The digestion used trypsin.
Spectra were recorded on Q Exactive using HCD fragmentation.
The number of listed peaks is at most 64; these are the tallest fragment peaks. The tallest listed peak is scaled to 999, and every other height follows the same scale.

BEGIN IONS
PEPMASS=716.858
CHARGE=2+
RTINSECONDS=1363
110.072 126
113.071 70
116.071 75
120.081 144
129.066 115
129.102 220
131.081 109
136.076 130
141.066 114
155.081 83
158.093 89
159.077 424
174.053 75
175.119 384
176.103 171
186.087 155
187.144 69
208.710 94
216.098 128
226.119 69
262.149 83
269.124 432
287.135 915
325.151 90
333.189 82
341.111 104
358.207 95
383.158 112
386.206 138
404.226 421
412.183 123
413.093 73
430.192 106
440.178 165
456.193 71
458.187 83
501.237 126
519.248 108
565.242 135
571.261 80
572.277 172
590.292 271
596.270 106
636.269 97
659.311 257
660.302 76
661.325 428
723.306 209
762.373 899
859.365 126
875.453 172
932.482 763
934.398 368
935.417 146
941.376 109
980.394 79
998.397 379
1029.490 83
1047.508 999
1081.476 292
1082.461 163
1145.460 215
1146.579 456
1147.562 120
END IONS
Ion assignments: y1 (175.119) | y2 (262.149) | y3 (333.189) | y4 (404.226) | y5 (519.248) | y6 (590.292) | y7 (661.325) | y8 (762.373) | y9 (875.453) | y10 (932.482) | y11 (1047.508) | y12 (1146.579) | b2 (159.077) | b3 (287.135) | b4 (386.206) | b5 (501.237) | b11 (1029.490) | y1-NH3 (158.093) | y6-H2O (572.277) | b2-H2O (141.066) | b3-H2O (269.124) | a2 (131.081) | a4 (358.207) | internal SQ (216.098) | internal SQVD (430.192)
Peptide candidates:
* ASQVDGLTAADAASR [0.99]
Modifications: none
Share of listed intensity explained: 60%
Bond coverage: 13 of 14
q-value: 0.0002
Observed mass: 1431.701 Da
Residues the ladder does not order: A1-S2